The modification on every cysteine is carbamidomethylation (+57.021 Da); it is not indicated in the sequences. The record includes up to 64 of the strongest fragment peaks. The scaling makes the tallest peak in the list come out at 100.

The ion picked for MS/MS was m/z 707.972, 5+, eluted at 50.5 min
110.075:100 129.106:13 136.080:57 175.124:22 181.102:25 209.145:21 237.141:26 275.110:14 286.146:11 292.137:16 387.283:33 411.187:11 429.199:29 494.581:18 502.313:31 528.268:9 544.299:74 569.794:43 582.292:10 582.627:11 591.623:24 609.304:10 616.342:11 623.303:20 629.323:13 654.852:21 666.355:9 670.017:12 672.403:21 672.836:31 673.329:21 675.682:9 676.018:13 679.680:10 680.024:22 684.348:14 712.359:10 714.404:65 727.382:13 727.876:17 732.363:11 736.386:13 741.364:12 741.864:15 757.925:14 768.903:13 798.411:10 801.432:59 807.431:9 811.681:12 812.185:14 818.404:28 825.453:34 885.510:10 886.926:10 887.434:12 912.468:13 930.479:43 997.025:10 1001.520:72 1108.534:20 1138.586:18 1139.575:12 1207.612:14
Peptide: [Acetyl]-LPEHIRRNFTSAGDHIIIDGLHAESPDDLVR, probability 60%
Measured neutral mass: 3534.824 Da
Marked peaks: {"b15 2+": 887.434, "b24 3+": 912.468}

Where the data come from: The analysed material came from Homo sapiens. For these spectra the fragmentation method was HCD.